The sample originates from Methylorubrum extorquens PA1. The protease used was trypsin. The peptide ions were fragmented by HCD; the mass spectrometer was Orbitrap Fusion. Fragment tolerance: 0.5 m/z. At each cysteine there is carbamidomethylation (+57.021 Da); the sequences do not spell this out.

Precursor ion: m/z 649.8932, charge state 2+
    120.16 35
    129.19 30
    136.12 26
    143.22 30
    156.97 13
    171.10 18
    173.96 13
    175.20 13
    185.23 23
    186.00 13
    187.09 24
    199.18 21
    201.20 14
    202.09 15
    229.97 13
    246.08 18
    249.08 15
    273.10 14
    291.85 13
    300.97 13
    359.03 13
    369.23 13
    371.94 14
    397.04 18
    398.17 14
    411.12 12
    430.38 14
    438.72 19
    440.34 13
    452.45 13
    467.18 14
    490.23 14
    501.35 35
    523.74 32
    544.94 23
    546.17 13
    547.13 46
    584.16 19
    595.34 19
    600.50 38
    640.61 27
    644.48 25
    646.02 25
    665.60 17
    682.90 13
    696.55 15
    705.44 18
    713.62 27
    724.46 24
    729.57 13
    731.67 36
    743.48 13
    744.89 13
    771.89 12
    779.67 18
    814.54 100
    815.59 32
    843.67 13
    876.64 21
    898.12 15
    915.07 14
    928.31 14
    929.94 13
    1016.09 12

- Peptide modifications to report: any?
  No, nothing to report.

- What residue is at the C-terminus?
  That is arginine (R).

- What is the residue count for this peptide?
  13 residues.

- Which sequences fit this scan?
  VANSLTLVAALAR
How sure: firm

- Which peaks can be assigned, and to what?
  - 143.22: a2
- 171.10: b2
- 175.20: y1
- 246.08: y2
- 300.97: y6++
- 430.38: y4
- 467.18: b5-H2O
- 501.35: y5
- 600.50: y6
- 713.62: y7
- 814.54: y8
- 815.59: y8 M+1

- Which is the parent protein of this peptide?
  histidine kinase (BK022_04155, A0A1S1P8N6), residues 161 to 173; the same sequence is also encoded elsewhere (other genes: 2).

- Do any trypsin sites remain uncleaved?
  No.

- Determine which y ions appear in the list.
  y1, y2, y4, y5, y6, y7 and y8.